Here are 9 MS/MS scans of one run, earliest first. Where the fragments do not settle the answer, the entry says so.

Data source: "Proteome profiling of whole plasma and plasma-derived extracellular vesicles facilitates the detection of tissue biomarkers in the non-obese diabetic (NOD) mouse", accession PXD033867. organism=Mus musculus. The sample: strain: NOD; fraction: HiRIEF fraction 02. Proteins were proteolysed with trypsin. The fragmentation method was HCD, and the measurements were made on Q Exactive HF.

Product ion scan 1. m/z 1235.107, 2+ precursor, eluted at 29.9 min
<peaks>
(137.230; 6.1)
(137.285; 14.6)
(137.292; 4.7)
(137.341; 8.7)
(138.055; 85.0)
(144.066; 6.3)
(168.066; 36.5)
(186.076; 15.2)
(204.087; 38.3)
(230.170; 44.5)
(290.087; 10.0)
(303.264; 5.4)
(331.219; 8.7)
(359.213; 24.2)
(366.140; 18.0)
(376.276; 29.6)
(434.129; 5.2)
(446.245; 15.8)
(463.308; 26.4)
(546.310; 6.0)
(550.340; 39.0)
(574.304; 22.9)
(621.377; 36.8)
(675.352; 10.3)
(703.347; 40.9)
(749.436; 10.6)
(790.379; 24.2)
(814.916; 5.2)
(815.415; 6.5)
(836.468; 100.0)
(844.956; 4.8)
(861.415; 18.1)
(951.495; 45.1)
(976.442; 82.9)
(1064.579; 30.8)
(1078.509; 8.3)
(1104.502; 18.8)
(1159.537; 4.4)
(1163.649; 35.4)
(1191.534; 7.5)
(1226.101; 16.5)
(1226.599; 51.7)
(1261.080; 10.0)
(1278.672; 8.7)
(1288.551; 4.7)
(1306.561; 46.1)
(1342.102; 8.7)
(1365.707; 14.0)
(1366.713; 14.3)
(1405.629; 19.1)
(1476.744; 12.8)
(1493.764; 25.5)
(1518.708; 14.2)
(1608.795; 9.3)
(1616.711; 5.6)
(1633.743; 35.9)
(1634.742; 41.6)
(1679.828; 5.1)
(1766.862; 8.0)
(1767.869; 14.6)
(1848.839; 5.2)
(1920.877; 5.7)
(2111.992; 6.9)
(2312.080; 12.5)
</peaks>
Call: (tmt)-ESQESADQSDVIDSQASSK(tmt)
Est. probability: 99%
Alternative assignments: n/a
Ion assignments: intact tag at 230.170, a1 at 331.219, b1 at 359.213, y1 at 376.276, b2 at 446.245, y2 at 463.308, a3 at 546.310, y3 at 550.340, b3 at 574.304, y4 at 621.377, a4 at 675.352, b4 at 703.347, y5 at 749.436, b5 at 790.379, y6 at 836.468, b6 at 861.415, y7 at 951.495, b7 at 976.442, y8 at 1064.579, b8 at 1104.502, y9 at 1163.649, b9 at 1191.534, parent-H2O^2 at 1226.101, parent-NH3^2 at 1226.599, y10 at 1278.672, b10-H2O at 1288.551, b10 at 1306.561, y11 at 1365.707, y11 iso1 at 1366.713, b11 at 1405.629, y12-NH3 at 1476.744, y12 at 1493.764, b12 at 1518.708, y13 at 1608.795, b13-NH3 at 1616.711, b13 at 1633.743, b13 iso1 at 1634.742, y14 at 1679.828, y15 at 1766.862, y15 iso1 at 1767.869, b15 at 1848.839

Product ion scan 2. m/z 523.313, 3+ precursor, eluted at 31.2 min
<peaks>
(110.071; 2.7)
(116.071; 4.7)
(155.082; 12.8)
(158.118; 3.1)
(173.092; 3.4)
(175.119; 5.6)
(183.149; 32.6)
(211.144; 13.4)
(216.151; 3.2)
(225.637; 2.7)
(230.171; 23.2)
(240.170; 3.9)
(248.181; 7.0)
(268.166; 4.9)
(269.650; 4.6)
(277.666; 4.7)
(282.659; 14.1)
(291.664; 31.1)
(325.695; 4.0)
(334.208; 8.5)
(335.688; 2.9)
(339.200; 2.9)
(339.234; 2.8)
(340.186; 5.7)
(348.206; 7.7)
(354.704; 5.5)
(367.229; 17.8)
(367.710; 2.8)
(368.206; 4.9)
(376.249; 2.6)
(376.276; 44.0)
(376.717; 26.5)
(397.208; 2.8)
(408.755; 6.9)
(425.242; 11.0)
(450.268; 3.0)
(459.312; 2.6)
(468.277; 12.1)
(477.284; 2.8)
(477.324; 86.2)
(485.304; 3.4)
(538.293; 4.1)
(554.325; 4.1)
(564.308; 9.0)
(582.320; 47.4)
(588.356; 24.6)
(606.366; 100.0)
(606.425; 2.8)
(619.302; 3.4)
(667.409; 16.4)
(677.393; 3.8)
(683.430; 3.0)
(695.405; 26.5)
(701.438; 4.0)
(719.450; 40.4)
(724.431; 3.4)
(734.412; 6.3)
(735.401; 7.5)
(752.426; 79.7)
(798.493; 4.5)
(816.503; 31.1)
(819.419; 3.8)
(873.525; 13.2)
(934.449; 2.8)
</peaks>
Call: (tmt)-HTNLGPLETK(tmt)
Est. probability: 99%
Alternative assignments: n/a
Ion assignments: imm H at 110.071, int GP at 155.082, int PL-CO at 183.149, int PL at 211.144, b2-H2O^2 at 225.637, intact tag at 230.171, int LGP at 268.166, b3-H2O^2 at 282.659, b3^2 at 291.664, b4-H2O^2 at 339.200, a1 at 339.234, int PLE at 340.186, b4^2 at 348.206, b1 at 367.229, b5-H2O^2 at 367.710, b5-NH3^2 at 368.206, y1 at 376.276, b5^2 at 376.717, int GPLE at 397.208, y5^2 at 408.755, b6^2 at 425.242, b2-H2O at 450.268, y2-H2O at 459.312, b2 at 468.277, y2 at 477.324, a3 at 554.325, b3-H2O at 564.308, b3 at 582.320, y3-H2O at 588.356, y3 at 606.366, a4 at 667.409, b4-H2O at 677.393, b4 at 695.405, y4-H2O at 701.438, y4 at 719.450, a5 at 724.431, b5-H2O at 734.412, b5-NH3 at 735.401, b5 at 752.426, y5-H2O at 798.493, y5 at 816.503, y6 at 873.525

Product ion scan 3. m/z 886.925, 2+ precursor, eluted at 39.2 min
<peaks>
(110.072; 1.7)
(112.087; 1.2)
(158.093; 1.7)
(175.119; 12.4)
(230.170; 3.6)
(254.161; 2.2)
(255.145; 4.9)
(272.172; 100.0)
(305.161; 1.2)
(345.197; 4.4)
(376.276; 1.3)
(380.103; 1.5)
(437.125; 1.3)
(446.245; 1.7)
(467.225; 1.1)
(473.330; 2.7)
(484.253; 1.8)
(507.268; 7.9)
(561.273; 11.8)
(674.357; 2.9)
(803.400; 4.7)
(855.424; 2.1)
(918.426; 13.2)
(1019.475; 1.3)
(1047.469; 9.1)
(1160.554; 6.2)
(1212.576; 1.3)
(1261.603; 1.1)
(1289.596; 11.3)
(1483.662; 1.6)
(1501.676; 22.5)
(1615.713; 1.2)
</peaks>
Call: (tmt)-DTDLEDELEPDPR
Est. probability: 99%
Alternative assignments: n/a
Ion assignments: imm R-NH3 at 112.087, y1-NH3 at 158.093, y1 at 175.119, intact tag at 230.170, y2-H2O at 254.161, y2-NH3 at 255.145, y2 at 272.172, b1 at 345.197, b2 at 446.245, y4-NH3 at 467.225, y4 at 484.253, b3 at 561.273, b4 at 674.357, b5 at 803.400, y7 at 855.424, b6 at 918.426, a7 at 1019.475, b7 at 1047.469, b8 at 1160.554, y10 at 1212.576, a9 at 1261.603, b9 at 1289.596, b11-H2O at 1483.662, b11 at 1501.676

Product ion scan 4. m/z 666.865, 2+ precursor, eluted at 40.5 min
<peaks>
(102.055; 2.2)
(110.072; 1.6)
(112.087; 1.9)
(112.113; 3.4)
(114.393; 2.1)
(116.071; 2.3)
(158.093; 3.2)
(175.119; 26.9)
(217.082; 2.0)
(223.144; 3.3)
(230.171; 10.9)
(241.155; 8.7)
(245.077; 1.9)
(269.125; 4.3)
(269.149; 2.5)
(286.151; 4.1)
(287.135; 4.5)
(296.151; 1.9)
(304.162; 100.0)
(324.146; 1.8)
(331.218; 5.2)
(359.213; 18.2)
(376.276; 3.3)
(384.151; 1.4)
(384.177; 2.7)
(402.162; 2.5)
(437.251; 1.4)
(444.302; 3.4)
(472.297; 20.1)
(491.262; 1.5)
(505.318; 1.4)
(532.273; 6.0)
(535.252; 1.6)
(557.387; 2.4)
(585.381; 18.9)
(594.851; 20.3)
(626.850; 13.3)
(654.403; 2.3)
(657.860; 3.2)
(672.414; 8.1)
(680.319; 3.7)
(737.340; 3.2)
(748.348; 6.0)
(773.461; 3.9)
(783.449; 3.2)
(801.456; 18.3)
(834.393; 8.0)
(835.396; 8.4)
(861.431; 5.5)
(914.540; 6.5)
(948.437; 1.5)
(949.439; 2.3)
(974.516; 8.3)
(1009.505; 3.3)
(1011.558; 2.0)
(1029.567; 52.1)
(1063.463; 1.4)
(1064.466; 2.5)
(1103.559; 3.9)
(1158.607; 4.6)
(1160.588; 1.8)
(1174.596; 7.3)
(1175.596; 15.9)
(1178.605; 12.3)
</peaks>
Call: (tmt)-ELISELDER
Est. probability: 99%
Alternative assignments: n/a
Ion assignments: imm E at 102.055, imm R-NH3 at 112.087, y1-NH3 at 158.093, y1 at 175.119, int SE at 217.082, intact tag at 230.171, int DE at 245.077, y2-H2O at 286.151, y2-NH3 at 287.135, y2 at 304.162, a1 at 331.218, b1 at 359.213, y3-NH3 at 402.162, a2 at 444.302, b2 at 472.297, y4 at 532.273, a3 at 557.387, b3 at 585.381, b4-H2O at 654.403, parent-H2O^2 at 657.860, b4 at 672.414, y6 at 748.348, a5 at 773.461, b5-H2O at 783.449, b5 at 801.456, y7 at 861.431, b6 at 914.540, y8 at 974.516, b7-H2O at 1011.558, b7 at 1029.567, b8 at 1158.607

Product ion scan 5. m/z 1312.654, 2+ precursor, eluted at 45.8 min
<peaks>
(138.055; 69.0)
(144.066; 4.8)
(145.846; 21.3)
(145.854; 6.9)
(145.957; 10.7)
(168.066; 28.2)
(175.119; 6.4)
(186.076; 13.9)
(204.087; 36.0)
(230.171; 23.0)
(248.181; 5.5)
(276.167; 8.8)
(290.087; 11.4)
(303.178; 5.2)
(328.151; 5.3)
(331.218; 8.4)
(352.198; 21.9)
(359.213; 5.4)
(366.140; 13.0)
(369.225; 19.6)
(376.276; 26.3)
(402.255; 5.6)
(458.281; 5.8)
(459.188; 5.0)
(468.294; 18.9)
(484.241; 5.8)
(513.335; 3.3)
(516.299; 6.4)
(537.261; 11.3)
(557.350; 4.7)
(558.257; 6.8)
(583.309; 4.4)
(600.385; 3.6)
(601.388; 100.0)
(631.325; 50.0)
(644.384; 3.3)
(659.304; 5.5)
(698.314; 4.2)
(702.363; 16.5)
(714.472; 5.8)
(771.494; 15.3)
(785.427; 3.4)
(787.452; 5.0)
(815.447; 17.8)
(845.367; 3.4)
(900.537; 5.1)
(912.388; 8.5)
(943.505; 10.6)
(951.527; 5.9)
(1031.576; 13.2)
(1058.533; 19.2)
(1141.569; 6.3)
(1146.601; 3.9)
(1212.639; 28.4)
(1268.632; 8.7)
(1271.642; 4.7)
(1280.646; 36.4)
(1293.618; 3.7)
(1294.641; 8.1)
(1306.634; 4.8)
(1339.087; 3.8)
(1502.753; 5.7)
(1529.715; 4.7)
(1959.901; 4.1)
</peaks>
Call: (tmt)-TANDAIQDM(ox)LC(cam)DMEGLPQK(tmt)
Est. probability: 90%
Alternative assignments: n/a
Ion assignments: intact tag at 230.171, b1 at 331.218, y1 at 376.276, b2 at 402.255, b3 at 516.299, y3 at 601.388, b4 at 631.325, b5 at 702.363, y4 at 714.472, y5 at 771.494, a6 at 787.452, b6 at 815.447, y6 at 900.537, b7 at 943.505, y7 at 1031.576, b8 at 1058.533, b9-CH4SO at 1141.569, y8 at 1146.601, parent-CH4SO^2 at 1280.646, y9 at 1306.634, y11-CH4SO at 1502.753, b12-CH4SO at 1529.715, b16-CH4SO at 1959.901

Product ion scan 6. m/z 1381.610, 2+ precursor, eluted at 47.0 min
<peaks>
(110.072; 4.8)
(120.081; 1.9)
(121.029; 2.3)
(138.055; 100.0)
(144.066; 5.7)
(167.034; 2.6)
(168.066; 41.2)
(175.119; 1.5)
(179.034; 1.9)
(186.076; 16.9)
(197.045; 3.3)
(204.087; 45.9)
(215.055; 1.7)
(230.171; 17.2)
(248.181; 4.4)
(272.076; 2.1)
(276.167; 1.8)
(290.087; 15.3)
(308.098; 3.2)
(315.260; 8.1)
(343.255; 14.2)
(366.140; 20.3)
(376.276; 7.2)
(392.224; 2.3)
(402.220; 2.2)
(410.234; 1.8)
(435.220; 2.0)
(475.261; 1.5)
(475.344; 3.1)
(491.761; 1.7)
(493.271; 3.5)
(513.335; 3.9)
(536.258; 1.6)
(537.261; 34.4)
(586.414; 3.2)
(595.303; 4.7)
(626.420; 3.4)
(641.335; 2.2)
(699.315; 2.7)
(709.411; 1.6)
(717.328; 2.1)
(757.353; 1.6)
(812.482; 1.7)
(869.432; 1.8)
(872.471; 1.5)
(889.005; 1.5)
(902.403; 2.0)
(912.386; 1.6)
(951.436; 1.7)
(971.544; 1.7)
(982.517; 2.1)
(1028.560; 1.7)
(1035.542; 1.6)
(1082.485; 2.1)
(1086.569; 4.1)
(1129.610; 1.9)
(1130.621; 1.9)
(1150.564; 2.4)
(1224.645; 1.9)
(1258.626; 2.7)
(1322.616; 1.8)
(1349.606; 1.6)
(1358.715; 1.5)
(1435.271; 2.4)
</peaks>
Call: (tmt)-LPGM(ox)EYVDGDFQC(cam)HAFDSSNVE
Est. probability: 55%
Alternative assignments: n/a
Ion assignments: imm H at 110.072, imm F at 120.081, intact tag at 230.171, a1 at 315.260, b1 at 343.255, b5-CH4SO at 709.411, b6-CH4SO at 872.471, b7-CH4SO at 971.544, b7 at 1035.542, b8-CH4SO at 1086.569, b8 at 1150.564, b10 at 1322.616, parent-CH4SO^2 at 1349.606

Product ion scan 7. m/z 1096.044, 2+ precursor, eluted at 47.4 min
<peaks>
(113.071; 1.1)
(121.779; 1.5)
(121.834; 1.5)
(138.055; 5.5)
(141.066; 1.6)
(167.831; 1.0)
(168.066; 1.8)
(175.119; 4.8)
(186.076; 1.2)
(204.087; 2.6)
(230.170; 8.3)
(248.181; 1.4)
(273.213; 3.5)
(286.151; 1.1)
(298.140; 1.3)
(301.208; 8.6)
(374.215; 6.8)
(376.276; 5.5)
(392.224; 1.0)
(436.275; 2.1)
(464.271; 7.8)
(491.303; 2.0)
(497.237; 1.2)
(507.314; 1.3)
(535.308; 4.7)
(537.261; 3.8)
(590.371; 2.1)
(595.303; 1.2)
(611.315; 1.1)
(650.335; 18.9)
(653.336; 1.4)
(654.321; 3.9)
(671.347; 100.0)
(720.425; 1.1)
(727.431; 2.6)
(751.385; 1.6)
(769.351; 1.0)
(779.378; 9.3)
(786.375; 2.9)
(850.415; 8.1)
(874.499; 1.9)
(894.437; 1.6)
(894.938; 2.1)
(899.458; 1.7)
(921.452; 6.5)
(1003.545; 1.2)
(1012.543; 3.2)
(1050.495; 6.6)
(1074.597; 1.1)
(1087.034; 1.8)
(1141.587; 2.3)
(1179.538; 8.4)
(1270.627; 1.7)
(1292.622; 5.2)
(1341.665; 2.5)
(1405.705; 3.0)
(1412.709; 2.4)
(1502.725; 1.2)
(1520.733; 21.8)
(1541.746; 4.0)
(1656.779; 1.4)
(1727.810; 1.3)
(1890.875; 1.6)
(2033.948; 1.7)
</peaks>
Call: (tmt)-AYADEAAEELLDPAEAQR
Est. probability: 99%
Alternative assignments: n/a
Ion assignments: y1 at 175.119, intact tag at 230.170, a1 at 273.213, y2-NH3 at 286.151, int PAE at 298.140, b1 at 301.208, y3 at 374.215, a2 at 436.275, b2 at 464.271, int PAEAQ at 497.237, a3 at 507.314, b3 at 535.308, b4 at 650.335, y6-H2O at 653.336, y6-NH3 at 654.321, y6 at 671.347, a5 at 751.385, y7-NH3 at 769.351, b5 at 779.378, y7 at 786.375, b6 at 850.415, y8 at 899.458, b7 at 921.452, y9 at 1012.543, b8 at 1050.495, parent-H2O^2 at 1087.034, y10 at 1141.587, b9 at 1179.538, y11 at 1270.627, b10 at 1292.622, y12 at 1341.665, b11 at 1405.705, y13 at 1412.709, b12-H2O at 1502.725, b12 at 1520.733, y14 at 1541.746, y15 at 1656.779, y16 at 1727.810, y17 at 1890.875

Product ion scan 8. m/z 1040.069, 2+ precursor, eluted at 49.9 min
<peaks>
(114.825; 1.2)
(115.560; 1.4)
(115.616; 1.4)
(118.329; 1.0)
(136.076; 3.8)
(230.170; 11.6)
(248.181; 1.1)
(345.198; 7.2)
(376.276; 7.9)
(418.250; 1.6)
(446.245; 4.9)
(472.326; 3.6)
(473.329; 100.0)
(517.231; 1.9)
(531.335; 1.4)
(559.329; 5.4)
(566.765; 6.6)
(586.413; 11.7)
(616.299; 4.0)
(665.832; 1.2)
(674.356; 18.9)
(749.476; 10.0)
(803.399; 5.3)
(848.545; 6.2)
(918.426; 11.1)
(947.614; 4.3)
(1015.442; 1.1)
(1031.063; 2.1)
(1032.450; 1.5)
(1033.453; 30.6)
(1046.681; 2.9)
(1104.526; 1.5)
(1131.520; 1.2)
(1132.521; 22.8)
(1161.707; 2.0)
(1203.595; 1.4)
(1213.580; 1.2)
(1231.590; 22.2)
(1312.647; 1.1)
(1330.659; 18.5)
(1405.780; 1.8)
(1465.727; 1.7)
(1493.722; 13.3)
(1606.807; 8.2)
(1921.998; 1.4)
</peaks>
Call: (tmt)-DTLDEDDVVVYIPK(tmt)
Est. probability: 99%
Alternative assignments: n/a
Ion assignments: imm Y at 136.076, intact tag at 230.170, b1 at 345.198, y1 at 376.276, a2 at 418.250, b2 at 446.245, y2 at 473.329, a3 at 531.335, b3 at 559.329, y3 at 586.413, b4 at 674.356, y4 at 749.476, b5 at 803.399, y5 at 848.545, b6 at 918.426, y6 at 947.614, b7-H2O at 1015.442, parent-H2O^2 at 1031.063, b7 at 1033.453, y7 at 1046.681, a8 at 1104.526, b8 at 1132.521, y8 at 1161.707, a9 at 1203.595, b9-H2O at 1213.580, b9 at 1231.590, b10-H2O at 1312.647, b10 at 1330.659, y10 at 1405.780, a11 at 1465.727, b11 at 1493.722, b12 at 1606.807

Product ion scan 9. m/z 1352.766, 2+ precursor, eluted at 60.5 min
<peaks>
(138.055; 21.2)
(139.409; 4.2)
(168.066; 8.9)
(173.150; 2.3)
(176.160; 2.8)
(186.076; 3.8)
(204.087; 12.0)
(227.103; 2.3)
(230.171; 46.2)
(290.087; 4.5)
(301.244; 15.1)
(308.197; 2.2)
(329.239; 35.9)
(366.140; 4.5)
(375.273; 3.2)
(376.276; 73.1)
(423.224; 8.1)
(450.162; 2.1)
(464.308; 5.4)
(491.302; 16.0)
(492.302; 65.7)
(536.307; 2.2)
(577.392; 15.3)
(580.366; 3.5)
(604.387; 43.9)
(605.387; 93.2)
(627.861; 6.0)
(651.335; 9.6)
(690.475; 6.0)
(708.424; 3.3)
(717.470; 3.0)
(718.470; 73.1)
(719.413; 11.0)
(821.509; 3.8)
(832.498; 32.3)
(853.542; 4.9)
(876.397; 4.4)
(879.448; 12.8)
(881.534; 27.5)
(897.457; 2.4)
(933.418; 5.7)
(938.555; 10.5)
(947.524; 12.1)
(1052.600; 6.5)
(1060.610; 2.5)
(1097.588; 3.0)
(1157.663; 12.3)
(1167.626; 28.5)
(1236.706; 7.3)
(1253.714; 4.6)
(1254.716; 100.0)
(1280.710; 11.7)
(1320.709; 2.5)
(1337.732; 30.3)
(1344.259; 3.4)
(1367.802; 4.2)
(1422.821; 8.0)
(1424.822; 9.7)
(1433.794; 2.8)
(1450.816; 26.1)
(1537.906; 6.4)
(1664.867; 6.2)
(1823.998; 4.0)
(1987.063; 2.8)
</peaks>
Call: (tmt)-VYIIYGNDLGLPPIDLDLDK(tmt)
Est. probability: 99%
Alternative assignments: n/a
Ion assignments: intact tag at 230.171, a1 at 301.244, int LPP at 308.197, b1 at 329.239, y1 at 376.276, int PPID at 423.224, int YGND at 450.162, a2 at 464.308, y2 at 491.302, b2 at 492.302, int PPIDL at 536.307, a3 at 577.392, y3 at 604.387, b3 at 605.387, int PPIDLD at 651.335, a4 at 690.475, b4 at 718.470, y4 at 719.413, y5 at 832.498, a5 at 853.542, b5 at 881.534, b6 at 938.555, y6 at 947.524, b7 at 1052.600, y7 at 1060.610, y8 at 1157.663, b8 at 1167.626, y9-H2O at 1236.706, y9 at 1254.716, b9 at 1280.710, b10-NH3 at 1320.709, b10 at 1337.732, parent-NH3^2 at 1344.259, y10 at 1367.802, a11 at 1422.821, y11 at 1424.822, b11-NH3 at 1433.794, b11 at 1450.816, y12 at 1537.906, y15 at 1823.998, y16 at 1987.063